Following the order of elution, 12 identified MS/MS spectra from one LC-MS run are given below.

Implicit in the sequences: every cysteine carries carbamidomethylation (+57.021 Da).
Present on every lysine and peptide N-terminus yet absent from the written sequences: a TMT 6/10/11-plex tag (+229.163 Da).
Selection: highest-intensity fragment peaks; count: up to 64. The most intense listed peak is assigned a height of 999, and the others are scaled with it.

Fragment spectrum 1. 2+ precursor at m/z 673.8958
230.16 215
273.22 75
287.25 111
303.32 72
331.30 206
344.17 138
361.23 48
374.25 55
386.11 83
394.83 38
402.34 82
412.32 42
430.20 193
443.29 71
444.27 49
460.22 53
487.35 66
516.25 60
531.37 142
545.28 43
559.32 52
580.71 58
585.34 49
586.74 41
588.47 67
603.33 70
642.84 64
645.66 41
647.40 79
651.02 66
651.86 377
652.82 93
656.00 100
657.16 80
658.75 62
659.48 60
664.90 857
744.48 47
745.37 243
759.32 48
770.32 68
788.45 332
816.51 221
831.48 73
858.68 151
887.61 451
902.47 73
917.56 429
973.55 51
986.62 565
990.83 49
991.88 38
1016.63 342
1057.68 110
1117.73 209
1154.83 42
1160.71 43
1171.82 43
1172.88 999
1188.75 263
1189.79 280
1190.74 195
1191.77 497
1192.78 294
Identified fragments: 273.22 y2-NH3+; 303.32 a1+; 331.30 b1+; 344.17 y3-NH3+; 361.23 y3+; 402.34 a2+; 412.32 b2-H2O+; 430.20 b2+; 443.29 y4-NH3+; 460.22 y4+; 531.37 b3+; 559.32 y5+; 588.47 b4+; 647.40 a5+; 664.90 parent-H2O++; 788.45 b6+; 816.51 y8+; 887.61 b7+; 917.56 y9+; 986.62 b8+; 1016.63 y10+; 1057.68 b9+; 1154.83 b10-H2O+; 1172.88 b10+
First choice: TVTGSLVVADR
Match probability: 0.99
Modifications: only the fixed ones
Bond coverage: 9 of 10
Source protein: UTP--glucose-1-phosphate uridylyltransferase (PAPYR_4416, A0ABQ8UMH6)
Position in protein: 457-467
Neutral mass: 1345.777 Da

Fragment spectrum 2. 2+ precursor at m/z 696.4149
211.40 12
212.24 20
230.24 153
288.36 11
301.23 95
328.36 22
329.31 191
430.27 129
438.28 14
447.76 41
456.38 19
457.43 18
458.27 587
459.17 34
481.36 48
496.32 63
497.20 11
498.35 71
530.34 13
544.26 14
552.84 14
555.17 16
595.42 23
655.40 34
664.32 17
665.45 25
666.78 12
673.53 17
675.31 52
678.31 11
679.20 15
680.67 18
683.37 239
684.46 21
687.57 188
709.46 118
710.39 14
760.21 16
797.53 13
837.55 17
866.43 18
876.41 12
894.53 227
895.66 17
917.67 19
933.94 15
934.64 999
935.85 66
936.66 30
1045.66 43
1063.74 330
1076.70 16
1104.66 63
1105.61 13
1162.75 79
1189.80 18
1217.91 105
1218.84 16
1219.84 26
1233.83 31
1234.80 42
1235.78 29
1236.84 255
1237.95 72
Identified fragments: 301.23 a1+; 329.31 b1+; 430.27 a2+; 458.27 b2+; 459.17 b2+ 13C; 481.36 y4-NH3+; 498.35 y4+; 595.42 y5-NH3+; 655.40 a4+; 665.45 b4-H2O+; 683.37 b4+; 684.46 b4+ 13C; 687.57 parent-H2O++; 709.46 y6+; 710.39 y6+ 13C; 894.53 b6+; 895.66 b6+ 13C; 934.64 y8+; 1045.66 y9-H2O+; 1063.74 y9+; 1104.66 b8+; 1105.61 b8+ 13C; 1217.91 b9+; 1218.84 b9+ 13C
First choice: VEPQPNPLLR
Match probability: 0.99
Modifications: only the fixed ones
Bond coverage: 6 of 9
Source protein: E3 ubiquitin-protein ligase HERC2 (PAPYR_6903, A0ABQ8UH86)
Position in protein: 1033-1042
Neutral mass: 1390.815 Da

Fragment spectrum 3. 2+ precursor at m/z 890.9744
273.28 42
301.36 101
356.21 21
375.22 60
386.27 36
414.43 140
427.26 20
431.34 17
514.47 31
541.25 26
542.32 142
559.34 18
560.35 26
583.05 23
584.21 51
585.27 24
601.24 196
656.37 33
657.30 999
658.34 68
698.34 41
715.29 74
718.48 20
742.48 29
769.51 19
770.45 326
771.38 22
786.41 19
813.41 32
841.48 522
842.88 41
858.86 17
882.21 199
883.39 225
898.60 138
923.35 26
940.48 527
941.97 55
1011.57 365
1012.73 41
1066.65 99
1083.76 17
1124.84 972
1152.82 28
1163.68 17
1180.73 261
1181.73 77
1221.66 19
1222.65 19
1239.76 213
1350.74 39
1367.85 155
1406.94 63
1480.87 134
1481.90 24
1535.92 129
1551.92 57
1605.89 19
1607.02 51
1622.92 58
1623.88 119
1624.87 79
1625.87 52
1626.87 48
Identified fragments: 273.28 a1+; 301.36 b1+; 375.22 y3+; 386.27 a2+; 414.43 b2+; 514.47 a3+; 542.32 b3+; 584.21 y5-NH3+; 585.27 y5-NH3+ 13C; 601.24 y5+; 657.30 b4+; 658.34 b4+ 13C; 698.34 y6-NH3+; 715.29 y6+; 742.48 a5+; 770.45 b5+; 771.38 b5+ 13C; 841.48 b6+; 882.21 parent-H2O++; 883.39 y8+; 898.60 b7+; 923.35 y9-NH3+; 940.48 y9+; 1011.57 y10+; 1012.73 y10+ 13C; 1066.65 b9+; 1124.84 y11+; 1152.82 a10+; 1163.68 b10-NH3+; 1180.73 b10+; 1181.73 b10+ 13C; 1221.66 y12-H2O+; 1222.65 y12-NH3+; 1239.76 y12+; 1350.74 y13-NH3+; 1367.85 y13+; 1406.94 b12+; 1480.87 y14+; 1481.90 y14+ 13C; 1535.92 b13+; 1607.02 b14+
First choice: ALQDLAGPANPEEAR
Match probability: 0.99
Modifications: only the fixed ones
Bond coverage: 12 of 14
Source protein: Nucleoside diphosphate kinase 7 (PAPYR_830, A0ABQ8UVA2)
Position in protein: 176-190
Neutral mass: 1779.934 Da

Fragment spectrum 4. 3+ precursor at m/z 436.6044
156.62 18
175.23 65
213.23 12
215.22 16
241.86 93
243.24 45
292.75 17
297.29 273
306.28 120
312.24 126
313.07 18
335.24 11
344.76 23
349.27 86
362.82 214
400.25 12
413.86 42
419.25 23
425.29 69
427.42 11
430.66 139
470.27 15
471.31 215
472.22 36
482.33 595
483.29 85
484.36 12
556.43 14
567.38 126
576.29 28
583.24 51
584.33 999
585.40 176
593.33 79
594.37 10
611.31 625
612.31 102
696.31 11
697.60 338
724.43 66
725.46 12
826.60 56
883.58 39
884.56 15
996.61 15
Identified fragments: 175.23 y1+; 241.86 y4++; 297.29 y5-H2O++; 306.28 y5++; 312.24 y2+; 349.27 b5++; 362.82 y6++; 413.86 b6++; 419.25 y7++; 425.29 y3+; 430.66 parent-H2O+++; 471.31 b3+; 472.22 b3+ 13C; 482.33 y4+; 567.38 b9++; 584.33 b4+; 585.40 b4+ 13C; 593.33 y5-H2O+; 594.37 y5-H2O+ 13C; 611.31 y5+; 612.31 y5+ 13C; 697.60 b5+; 724.43 y6+; 725.46 y6+ 13C; 826.60 b6+; 883.58 b7+; 884.56 b7+ 13C
First choice: LGALIEGIHR
Match probability: 0.99
Modifications: only the fixed ones
Bond coverage: 7 of 9
Source protein: NAD+ synthase (PAPYR_668, A0ABQ8UYM3)
Position in protein: 270-279
Neutral mass: 1306.791 Da

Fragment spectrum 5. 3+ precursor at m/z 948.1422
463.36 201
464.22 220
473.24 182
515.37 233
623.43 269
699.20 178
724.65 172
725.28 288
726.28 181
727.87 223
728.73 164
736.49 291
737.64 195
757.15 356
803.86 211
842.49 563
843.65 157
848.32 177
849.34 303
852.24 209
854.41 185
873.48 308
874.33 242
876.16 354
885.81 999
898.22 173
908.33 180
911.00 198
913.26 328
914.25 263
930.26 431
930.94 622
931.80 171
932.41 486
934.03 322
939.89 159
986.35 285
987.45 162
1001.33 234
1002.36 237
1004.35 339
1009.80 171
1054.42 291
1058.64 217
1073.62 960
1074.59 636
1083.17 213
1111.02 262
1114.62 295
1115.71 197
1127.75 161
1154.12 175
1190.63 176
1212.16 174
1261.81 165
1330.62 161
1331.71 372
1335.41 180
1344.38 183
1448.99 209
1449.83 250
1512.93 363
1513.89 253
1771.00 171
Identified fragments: 515.37 b3+; 623.43 y5+; 736.49 y6+; 757.15 y13++; 842.49 b6+; 843.65 b6+ 13C; 873.48 y7+; 885.81 y15++; 986.35 y8+; 987.45 y8+ 13C; 1001.33 y17++; 1054.42 b17++; 1058.64 y18++; 1073.62 b8+; 1074.59 b8+ 13C; 1111.02 b18++; 1114.62 y9+; 1115.71 y9+ 13C; 1330.62 b10+; 1512.93 y13+; 1513.89 y13+ 13C
First choice: LTAPDDACPCPTSIQLHLATEFR
Match probability: 0.99
Modifications: only the fixed ones
Bond coverage: 10 of 22
Source protein: Nucleolar protein NOP52/RRP1 (PAPYR_3521, A0ABQ8UQA2)
Position in protein: 154-176
Neutral mass: 2841.405 Da

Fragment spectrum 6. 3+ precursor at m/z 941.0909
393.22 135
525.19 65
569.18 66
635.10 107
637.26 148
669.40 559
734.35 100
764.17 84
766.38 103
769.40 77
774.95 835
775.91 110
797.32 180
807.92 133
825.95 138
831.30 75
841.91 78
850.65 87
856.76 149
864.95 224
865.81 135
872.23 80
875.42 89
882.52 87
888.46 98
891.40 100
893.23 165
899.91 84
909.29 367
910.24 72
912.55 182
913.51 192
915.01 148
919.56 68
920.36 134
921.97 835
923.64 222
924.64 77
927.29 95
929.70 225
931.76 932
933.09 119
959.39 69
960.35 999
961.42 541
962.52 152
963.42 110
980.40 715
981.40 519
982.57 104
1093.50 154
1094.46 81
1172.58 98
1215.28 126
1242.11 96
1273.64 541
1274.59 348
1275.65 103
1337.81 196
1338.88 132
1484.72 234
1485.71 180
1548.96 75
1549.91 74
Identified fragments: 393.22 y3+ or b1+; 635.10 y5+; 669.40 y11++; 764.17 y6+; 769.40 a4+; 774.95 y13++; 797.32 b4+; 864.95 b12++; 875.42 y7-H2O+; 893.23 y7+; 912.55 b13-H2O++; 931.76 y16++; 960.35 b5+; 961.42 b5+ 13C; 980.40 y8+; 981.40 y8+ 13C; 1093.50 y9+; 1094.46 y9+ 13C; 1172.58 b7+; 1215.28 y20++ or b18++; 1273.64 b8+; 1274.59 b8+ 13C; 1337.81 y11+; 1338.88 y11+ 13C; 1484.72 b10+; 1485.71 b10+ 13C; 1548.96 y13+; 1549.91 y13+ 13C
First choice: YDCEYPDTPNPFISEEELAM(+15.99)R
Match probability: 0.99
Modifications: oxidation on M20
Bond coverage: 10 of 20
Source protein: Man1/Src1-like C-terminal domain-containing protein (PAPYR_8339, A0ABQ8UGJ0)
Position in protein: 549-569
Neutral mass: 2820.251 Da

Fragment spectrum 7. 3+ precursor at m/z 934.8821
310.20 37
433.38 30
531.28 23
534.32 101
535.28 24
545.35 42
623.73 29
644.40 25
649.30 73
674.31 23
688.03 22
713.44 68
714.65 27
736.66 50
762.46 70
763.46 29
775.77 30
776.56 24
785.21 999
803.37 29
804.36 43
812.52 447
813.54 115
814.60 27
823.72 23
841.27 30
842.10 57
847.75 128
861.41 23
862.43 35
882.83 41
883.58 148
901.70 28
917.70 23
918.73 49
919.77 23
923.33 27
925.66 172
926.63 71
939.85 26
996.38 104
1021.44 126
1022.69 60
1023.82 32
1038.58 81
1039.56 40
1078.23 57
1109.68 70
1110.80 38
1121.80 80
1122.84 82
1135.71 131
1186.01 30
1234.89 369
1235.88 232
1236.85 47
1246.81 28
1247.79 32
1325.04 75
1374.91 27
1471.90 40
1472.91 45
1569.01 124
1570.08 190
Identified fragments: 433.38 y2+; 534.32 y3+; 535.28 y3+ 13C; 649.30 y4+; 688.03 y11++; 713.44 b5+; 736.66 y12++; 762.46 y5+; 763.46 y5+ 13C; 785.21 y13++; 812.52 b6+; 813.54 b6+ 13C; 847.75 b15++; 925.66 y6+; 926.63 y6+ 13C; 939.85 b17++; 996.38 y17++; 1021.44 b18++; 1038.58 y7+; 1039.56 y7+ 13C; 1109.68 y8+; 1110.80 y8+ 13C; 1121.80 b9+; 1234.89 b10+; 1235.88 b10+ 13C; 1246.81 y9+; 1374.91 y11+; 1471.90 y12+; 1472.91 y12+ 13C; 1569.01 y13+
First choice: LAQNGVPIVLPPGAHAIYIDTGK
Match probability: 0.99
Modifications: only the fixed ones
Bond coverage: 14 of 22
Source protein: Tryptophanase (PAPYR_1484, A0ABQ8UYJ3)
Position in protein: 410-432
Neutral mass: 2801.624 Da

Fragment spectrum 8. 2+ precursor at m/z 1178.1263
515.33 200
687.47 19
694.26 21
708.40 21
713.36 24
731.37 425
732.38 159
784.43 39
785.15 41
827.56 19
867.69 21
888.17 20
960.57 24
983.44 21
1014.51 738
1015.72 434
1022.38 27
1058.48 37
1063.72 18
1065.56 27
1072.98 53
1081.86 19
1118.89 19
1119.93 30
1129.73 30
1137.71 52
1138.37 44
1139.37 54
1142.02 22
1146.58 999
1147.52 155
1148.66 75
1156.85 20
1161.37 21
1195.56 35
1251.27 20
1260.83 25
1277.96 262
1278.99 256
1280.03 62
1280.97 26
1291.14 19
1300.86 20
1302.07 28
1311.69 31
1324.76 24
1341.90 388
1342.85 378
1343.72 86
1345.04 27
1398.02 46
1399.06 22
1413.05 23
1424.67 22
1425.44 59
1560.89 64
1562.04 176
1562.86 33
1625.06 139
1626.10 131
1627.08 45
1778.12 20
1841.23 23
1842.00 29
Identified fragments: 515.33 b3+; 687.47 y7+; 713.36 b5-H2O+; 731.37 b5+; 732.38 b5+ 13C; 784.43 y8+; 1014.51 b8+; 1311.69 b11+; 1324.76 y13-NH3+; 1341.90 y13+; 1342.85 y13+ 13C; 1424.67 b12+; 1625.06 y16+; 1626.10 y16+ 13C
First choice: LGDTDPADPSLIM(+15.99)PIGATGLR
Match probability: 0.90
Modifications: oxidation on M13
Bond coverage: 7 of 20
Source protein: Narbonolide/10-deoxymethynolide synthase PikA1 (PAPYR_8948, A0ABQ8U9J5)
Position in protein: 3980-4000
Neutral mass: 2354.238 Da

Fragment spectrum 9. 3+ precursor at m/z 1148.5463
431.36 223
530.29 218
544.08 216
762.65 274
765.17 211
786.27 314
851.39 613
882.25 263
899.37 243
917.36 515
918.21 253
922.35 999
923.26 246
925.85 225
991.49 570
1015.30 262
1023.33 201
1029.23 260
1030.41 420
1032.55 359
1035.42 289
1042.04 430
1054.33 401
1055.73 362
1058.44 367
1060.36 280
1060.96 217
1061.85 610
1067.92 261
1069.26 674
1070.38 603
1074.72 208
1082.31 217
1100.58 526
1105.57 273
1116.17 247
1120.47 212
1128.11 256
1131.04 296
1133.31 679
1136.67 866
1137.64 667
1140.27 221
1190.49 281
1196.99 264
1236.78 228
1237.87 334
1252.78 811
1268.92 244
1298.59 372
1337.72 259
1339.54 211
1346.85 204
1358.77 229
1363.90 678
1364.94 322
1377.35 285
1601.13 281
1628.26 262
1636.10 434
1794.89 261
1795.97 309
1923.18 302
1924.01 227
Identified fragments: 431.36 y4+; 544.08 b2+; 786.27 b4+; 851.39 y7+; 882.25 y17++; 899.37 b5-H2O+; 917.36 b5+; 918.21 b5+ 13C; 922.35 y8+; 923.26 y8+ 13C; 1030.41 b6+; 1035.42 y9+; 1054.33 y20++; 1060.36 b16-H2O++; 1069.26 b16++; 1136.67 y10+; 1137.64 y10+ 13C; 1190.49 b7+; 1252.78 b20-H2O++; 1337.72 b8+; 1363.90 y13+; 1364.94 y13+ 13C; 1377.35 b22++; 1794.89 b12+; 1795.97 b12+ 13C
First choice: WQNQMLCFNDDIQGTGAVTLACLM(+15.99)NAAR
Match probability: 0.99
Modifications: oxidation on M24
Bond coverage: 16 of 27
Source protein: Malic enzyme (PAPYR_8487, A0ABQ8UD51)
Position in protein: 190-217
Neutral mass: 3442.617 Da

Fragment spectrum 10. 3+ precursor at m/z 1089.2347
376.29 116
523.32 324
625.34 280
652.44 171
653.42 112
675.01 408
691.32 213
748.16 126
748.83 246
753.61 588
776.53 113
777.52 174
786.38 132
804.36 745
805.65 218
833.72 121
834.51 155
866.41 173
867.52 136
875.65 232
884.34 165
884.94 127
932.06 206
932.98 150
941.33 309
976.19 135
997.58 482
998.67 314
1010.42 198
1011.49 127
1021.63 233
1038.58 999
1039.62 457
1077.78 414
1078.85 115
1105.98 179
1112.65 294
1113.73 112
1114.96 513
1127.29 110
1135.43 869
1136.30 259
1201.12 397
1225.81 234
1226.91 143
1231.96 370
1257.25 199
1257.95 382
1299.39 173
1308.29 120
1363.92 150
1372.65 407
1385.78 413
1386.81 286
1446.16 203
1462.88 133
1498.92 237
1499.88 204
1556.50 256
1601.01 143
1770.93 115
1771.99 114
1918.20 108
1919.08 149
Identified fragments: 376.29 y1+; 523.32 y2+; 625.34 b9++; 652.44 y3+; 675.01 b10++; 691.32 b4+; 748.83 b11++; 753.61 y4+; 786.38 b5-H2O+; 804.36 b5+; 866.41 y5+; 875.65 b14-H2O++; 884.94 b14++; 932.06 b15-H2O++; 941.33 b15++; 997.58 y6+; 998.67 y6+ 13C; 1038.58 b7+; 1039.62 b7+ 13C; 1077.78 b17++; 1112.65 y7+; 1113.73 y7+ 13C; 1114.96 y17++; 1135.43 b18++; 1225.81 y8+; 1226.91 y8+ 13C; 1231.96 y19++; 1257.25 b20++; 1372.65 b22++; 1385.78 y9+; 1386.81 y9+ 13C; 1446.16 b23++; 1498.92 y10+; 1499.88 y10+ 13C; 1770.93 y13+; 1771.99 y13+ 13C; 1918.20 y14+; 1919.08 y14+ 13C
First choice: LCTSLPHPNVFGNTLCLDMLTEFK
Match probability: 0.99
Modifications: only the fixed ones
Bond coverage: 16 of 23
Source protein: Ubiquitinconjugating enzyme subfamily protein (PAPYR_6789, A0ABQ8UK41)
Position in protein: 96-119
Neutral mass: 3264.682 Da

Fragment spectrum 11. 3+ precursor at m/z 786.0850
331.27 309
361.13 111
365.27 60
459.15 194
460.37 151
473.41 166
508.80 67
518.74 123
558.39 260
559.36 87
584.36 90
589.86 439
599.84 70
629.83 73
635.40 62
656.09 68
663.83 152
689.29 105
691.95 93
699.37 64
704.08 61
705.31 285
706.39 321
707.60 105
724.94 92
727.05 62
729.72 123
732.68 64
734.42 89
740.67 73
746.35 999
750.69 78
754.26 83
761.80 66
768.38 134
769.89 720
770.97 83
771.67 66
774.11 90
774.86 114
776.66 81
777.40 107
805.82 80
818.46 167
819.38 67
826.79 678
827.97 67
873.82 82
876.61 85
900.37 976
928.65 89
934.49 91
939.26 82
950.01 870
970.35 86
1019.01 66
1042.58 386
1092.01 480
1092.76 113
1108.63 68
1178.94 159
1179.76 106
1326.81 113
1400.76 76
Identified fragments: 331.27 y3+ or b1+; 365.27 b5++; 459.15 y4+; 558.39 y5+; 559.36 y5+ 13C; 589.86 y10++ or b9++; 705.31 y6+; 729.72 b5+; 734.42 b11++; 769.89 b12++; 818.46 y7+; 819.38 y7+ 13C; 826.79 b13++; 876.61 b6+; 900.37 b14++; 1092.01 b18++
First choice: TTLALFCAACEALFVQGVR
Match probability: 0.90
Modifications: only the fixed ones
Bond coverage: 8 of 18
Source protein: Mannosyltransferase (PAPYR_8194, A0ABQ8UB77)
Position in protein: 107-125
Neutral mass: 2355.233 Da

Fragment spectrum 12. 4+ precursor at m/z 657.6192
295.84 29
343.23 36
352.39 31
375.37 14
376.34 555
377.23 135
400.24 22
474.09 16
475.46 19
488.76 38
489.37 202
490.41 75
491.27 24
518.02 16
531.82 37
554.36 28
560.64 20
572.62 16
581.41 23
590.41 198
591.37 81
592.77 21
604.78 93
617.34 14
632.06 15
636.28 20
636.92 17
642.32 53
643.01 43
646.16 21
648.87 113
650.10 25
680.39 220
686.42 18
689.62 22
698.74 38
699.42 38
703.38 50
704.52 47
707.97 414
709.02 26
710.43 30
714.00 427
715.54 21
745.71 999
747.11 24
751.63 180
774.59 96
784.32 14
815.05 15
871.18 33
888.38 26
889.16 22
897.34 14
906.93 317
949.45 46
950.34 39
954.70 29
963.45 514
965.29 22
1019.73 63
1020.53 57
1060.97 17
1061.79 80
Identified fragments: 295.84 y3++; 376.34 y1+; 489.37 y2+; 490.41 y2+ 13C; 590.41 y3+; 591.37 y3+ 13C; 680.39 b10-H2O++; 703.38 b4+; 745.71 b11++; 774.59 y12-H2O++; 871.18 b13++; 906.93 b14++; 949.45 b6+; 963.45 b15++ or y15++; 1019.73 b16++
First choice: FNPDMDIEDAIHIAILTLK
Match probability: 0.99
Modifications: only the fixed ones
Bond coverage: 8 of 18
Source protein: Proteasome subunit alpha type (PAPYR_948, A0ABQ8UUW4)
Position in protein: 179-197
Neutral mass: 2626.448 Da

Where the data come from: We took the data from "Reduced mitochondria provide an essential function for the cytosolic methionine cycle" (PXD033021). Species: Paratrimastix pyriformis. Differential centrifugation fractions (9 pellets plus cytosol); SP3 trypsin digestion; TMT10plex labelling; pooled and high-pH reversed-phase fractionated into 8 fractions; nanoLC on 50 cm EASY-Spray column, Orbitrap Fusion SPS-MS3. Proteolysis: trypsin. Acquired on Orbitrap Fusion with CID. Expect fragment mass errors of up to 0.5 m/z.